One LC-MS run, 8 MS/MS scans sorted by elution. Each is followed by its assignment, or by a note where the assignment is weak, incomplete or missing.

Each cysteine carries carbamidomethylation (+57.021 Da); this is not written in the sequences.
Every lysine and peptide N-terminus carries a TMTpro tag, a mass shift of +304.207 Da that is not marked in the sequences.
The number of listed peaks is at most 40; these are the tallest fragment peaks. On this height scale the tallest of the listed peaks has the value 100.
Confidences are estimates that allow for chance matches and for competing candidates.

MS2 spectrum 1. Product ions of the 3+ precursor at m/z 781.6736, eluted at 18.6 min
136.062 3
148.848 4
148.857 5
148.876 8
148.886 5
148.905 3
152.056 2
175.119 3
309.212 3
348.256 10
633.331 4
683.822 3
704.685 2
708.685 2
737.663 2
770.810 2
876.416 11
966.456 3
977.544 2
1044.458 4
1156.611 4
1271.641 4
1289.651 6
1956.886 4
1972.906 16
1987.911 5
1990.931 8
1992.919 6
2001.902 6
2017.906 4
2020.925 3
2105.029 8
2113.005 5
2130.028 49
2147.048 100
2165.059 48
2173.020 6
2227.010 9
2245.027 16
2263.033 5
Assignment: RRSGS(+79.97)EQS(+79.97)DNESVQSGR
Certainty: 40%
Alternatives: RRS(+79.97)GSEQS(+79.97)DNESVQSGR [20%]; RRS(+79.97)GS(+79.97)EQSDNESVQSGR [10%]; RRSGSEQS(+79.97)DNESVQS(+79.97)GR [10%]
Same sequence; the site is what is uncertain.
Measured neutral mass: 2341.999 Da
Fragment ions (best match): 175.119 (y1), 309.212 (b2^2), 633.331 (y6), 876.416 (y8)

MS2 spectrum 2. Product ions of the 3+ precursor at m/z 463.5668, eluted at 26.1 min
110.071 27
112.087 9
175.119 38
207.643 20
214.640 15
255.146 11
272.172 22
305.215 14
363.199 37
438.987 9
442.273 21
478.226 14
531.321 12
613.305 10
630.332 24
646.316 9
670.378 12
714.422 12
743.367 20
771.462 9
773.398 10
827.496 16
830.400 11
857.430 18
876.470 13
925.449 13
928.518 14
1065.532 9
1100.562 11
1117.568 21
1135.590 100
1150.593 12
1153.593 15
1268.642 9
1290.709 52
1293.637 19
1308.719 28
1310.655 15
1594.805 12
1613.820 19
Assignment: RSPS(+79.97)VDSTR
Certainty: 95%
Alternatives: nothing close
Error: +0.3 ppm
Backbone bonds with an ion: 3 of 8
Protein: Splicing regulator ARVCF (Arvcf, P98203)
Measured neutral mass: 1387.679 Da
Residues the ladder does not order: R1-V5, S7-T8
Fragment ions: 112.087 (Imm-R-NH3), 175.119 (y1), 305.215 (tag ion), 363.199 (y3), 478.226 (y4), 531.321 (b2-NH3), 646.316 (y6-H3PO4), 714.422 (b4-H3PO4), 743.367 (y7-H3PO4), 830.400 (y8-H3PO4), 928.518 (b6-H3PO4)

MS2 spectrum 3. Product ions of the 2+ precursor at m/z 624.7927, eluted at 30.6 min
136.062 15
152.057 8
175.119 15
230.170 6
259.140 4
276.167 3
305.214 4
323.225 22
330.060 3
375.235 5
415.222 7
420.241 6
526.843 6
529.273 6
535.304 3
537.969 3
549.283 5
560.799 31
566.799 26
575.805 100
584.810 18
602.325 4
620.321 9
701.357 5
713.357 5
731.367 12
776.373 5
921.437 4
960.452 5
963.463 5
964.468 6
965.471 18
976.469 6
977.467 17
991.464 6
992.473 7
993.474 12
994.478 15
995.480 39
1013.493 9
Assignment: DEASS(+79.97)VTR
Certainty: 65%
Alternatives: DEAS(+79.97)SVTR [35%]
Same sequence; the site is what is uncertain.
Protein: Zinc finger CCCH domain-containing protein 18 (Zc3h18, Q0P678)
Measured neutral mass: 1247.571 Da
Fragment ions (best match): 175.119 (y1), 259.140 (y2-NH3), 276.167 (y2), 305.214 (tag ion), 375.235 (y3), 420.241 (b1), 549.283 (b2), 575.805 (parent-H3PO4^2), 602.325 (y6-H3PO4), 620.321 (b3), 731.367 (y7-H3PO4), 776.373 (b5-H3PO4)

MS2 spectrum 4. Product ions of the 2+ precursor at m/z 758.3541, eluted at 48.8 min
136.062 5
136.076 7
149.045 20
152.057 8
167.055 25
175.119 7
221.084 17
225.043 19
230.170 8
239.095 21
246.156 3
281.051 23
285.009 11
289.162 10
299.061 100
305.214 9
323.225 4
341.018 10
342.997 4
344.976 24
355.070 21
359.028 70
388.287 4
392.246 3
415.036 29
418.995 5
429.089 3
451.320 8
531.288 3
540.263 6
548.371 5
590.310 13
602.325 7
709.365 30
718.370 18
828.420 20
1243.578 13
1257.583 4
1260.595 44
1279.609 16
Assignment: SES(+79.97)PEALENR
Certainty: 85%
Alternatives: nothing close
Error: -0.1 ppm
Backbone bonds with an ion: 6 of 9
Protein: Arf-GAP with SH3 domain, ANK repeat and PH domain-containing protein 3 (Asap3, Q5U464)
Measured neutral mass: 1514.694 Da
Residues the ladder does not order: E2-S3, P4-E5, L7-E8
Fragment ions: 175.119 (y1), 289.162 (y2), 305.214 (tag ion), 392.246 (b1), 531.288 (y4), 590.310 (b3-H3PO4), 602.325 (y5), 709.365 (parent-H3PO4^2), 828.420 (y7)

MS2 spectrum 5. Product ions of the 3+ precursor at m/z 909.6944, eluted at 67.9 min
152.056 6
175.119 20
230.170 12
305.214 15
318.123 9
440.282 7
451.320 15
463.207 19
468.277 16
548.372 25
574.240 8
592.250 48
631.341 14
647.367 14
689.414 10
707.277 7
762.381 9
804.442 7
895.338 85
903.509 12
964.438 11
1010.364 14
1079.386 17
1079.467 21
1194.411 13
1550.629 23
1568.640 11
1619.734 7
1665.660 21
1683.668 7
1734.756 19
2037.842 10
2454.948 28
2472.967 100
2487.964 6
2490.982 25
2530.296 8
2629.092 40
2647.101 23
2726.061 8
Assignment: YYMSDDISRDS(+79.97)DGMDEQCR
Certainty: 95%
Alternatives: nothing close
Error: -0.2 ppm
Backbone bonds with an ion: 11 of 18
Protein: Transcriptional regulator ATRX (Atrx, Q61687)
Measured neutral mass: 2726.061 Da
Residues the ladder does not order: S4-D5, I7-S11, G13-M14, Q17-C18
Fragment ions: 175.119 (y1), 305.214 (tag ion), 318.123 (y2-NH3), 440.282 (a1), 463.207 (y3), 468.277 (b1), 574.240 (y4-H2O), 592.250 (y4), 631.341 (b2), 707.277 (y5), 762.381 (b3), 895.338 (y7), 964.438 (b5), 1010.364 (y8), 1079.386 (y9-H3PO4), 1079.467 (b6), 1194.411 (y10-H3PO4), 1550.629 (y13-H3PO4), 1619.734 (b11-H3PO4), 1665.660 (y14-H3PO4), 1734.756 (b12-H3PO4), 2037.842 (b15-H3PO4)

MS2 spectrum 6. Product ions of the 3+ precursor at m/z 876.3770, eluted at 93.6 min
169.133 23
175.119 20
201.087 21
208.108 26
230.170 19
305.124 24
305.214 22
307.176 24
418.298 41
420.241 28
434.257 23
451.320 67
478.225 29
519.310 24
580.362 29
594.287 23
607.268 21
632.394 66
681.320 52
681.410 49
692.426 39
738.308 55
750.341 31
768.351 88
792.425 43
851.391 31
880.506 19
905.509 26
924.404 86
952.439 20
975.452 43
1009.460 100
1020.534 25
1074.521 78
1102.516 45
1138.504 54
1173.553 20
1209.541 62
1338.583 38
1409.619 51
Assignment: ECSSSS(+79.97)PVAEAEGTIMEESSR
Certainty: 60%
Alternatives: ECSSS(+79.97)SPVAEAEGTIMEESSR [40%]
Same sequence; the site is what is uncertain.
Protein: E3 ubiquitin-protein ligase UBR2 (Ubr2, Q6WKZ8)
Measured neutral mass: 2626.109 Da
Fragment ions (best match): 175.119 (y1), 201.087 (int AE), 305.214 (tag ion), 434.257 (b1), 478.225 (y4), 594.287 (b2), 607.268 (y5), 681.320 (b3), 738.308 (y6), 750.341 (b4-H2O), 768.351 (b4), 851.391 (y7), 924.404 (b6-H3PO4), 952.439 (y8), 1009.460 (y9), 1138.504 (y10), 1209.541 (y11), 1338.583 (y12), 1409.619 (y13)

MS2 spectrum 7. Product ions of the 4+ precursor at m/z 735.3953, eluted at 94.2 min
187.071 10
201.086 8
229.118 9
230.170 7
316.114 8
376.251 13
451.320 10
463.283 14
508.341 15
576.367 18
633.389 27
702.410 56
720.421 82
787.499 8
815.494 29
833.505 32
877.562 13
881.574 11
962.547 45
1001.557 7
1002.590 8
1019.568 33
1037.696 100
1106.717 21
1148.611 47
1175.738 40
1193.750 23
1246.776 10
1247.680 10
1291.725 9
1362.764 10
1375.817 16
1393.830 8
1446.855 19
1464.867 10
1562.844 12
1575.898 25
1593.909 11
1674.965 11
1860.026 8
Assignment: ASLGSLEGEVEAEASS(+79.97)PKGK
Certainty: 98%
Alternatives: nothing close
Error: +0.1 ppm
Backbone bonds with an ion: 16 of 19
Protein: AHNAK nucleoprotein (Ahnak, E9Q616)
Measured neutral mass: 2937.552 Da
Residues the ladder does not order: A12-E13, S15-S16, P17-K18
Fragment ions: 187.071 (int EG), 201.086 (int EA), 229.118 (int EV), 316.114 (int EGE), 376.251 (b1), 451.320 (y1), 463.283 (b2), 508.341 (y2), 576.367 (b3), 633.389 (b4), 702.410 (b5-H2O), 720.421 (b5), 815.494 (b6-H2O), 833.505 (b6), 962.547 (b7), 1001.557 (b8-H2O), 1019.568 (b8), 1037.696 (y4), 1106.717 (y5-H3PO4), 1148.611 (b9), 1193.750 (y6-H3PO4), 1247.680 (b10), 1291.725 (y6), 1362.764 (y7), 1393.830 (y8-H3PO4), 1464.867 (y9-H3PO4), 1562.844 (y9), 1593.909 (y10-H3PO4)

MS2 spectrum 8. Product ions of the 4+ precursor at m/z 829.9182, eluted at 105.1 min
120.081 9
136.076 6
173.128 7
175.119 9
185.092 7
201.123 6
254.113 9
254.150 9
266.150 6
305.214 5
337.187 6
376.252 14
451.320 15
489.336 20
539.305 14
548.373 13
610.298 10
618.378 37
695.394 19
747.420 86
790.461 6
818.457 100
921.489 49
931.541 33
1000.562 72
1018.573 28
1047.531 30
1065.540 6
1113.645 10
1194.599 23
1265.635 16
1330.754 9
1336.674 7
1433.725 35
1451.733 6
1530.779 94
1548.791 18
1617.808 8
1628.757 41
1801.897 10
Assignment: ALEEALSIQASPSSPPAAFGS(+79.97)PEGVGGHLR
Certainty: 99%
Alternatives: nothing close
Error: -0.7 ppm
Backbone bonds with an ion: 13 of 29
Protein: TNFAIP3-interacting protein 1 (Tnip1, Q9WUU8)
Measured neutral mass: 3315.644 Da
Residues the ladder does not order: I8-A10, S11-S14, P15-S21, P22-E23, G24-V25, G26-L29
Fragment ions: 120.081 (Imm-F), 173.128 (int LS-CO), 175.119 (y1), 185.092 (int SP), 201.123 (int LS), 266.150 (int PPA), 305.214 (tag ion), 337.187 (int PPAA), 376.252 (b1), 489.336 (b2), 539.305 (y5), 618.378 (b3), 695.394 (y7), 747.420 (b4), 790.461 (a5), 818.457 (b5), 921.489 (y9), 931.541 (b6), 1000.562 (b7-H2O), 1018.573 (b7), 1047.531 (y11-H3PO4), 1113.645 (b8-H2O), 1194.599 (y12-H3PO4), 1265.635 (y13-H3PO4), 1330.754 (b10), 1336.674 (y14-H3PO4), 1433.725 (y15-H3PO4), 1530.779 (y16-H3PO4), 1617.808 (y17-H3PO4), 1628.757 (y16), 1801.897 (y19-H3PO4)

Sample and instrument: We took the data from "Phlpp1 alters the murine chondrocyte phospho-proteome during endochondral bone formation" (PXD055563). Sample organism: Mus musculus. Sample conditions: material: chondrocytes; extract: phosphopeptide enriched (Fe-NTA); fraction: 10. Peptides were produced with trypsin as the protease. The instrument used was Orbitrap Fusion Lumos.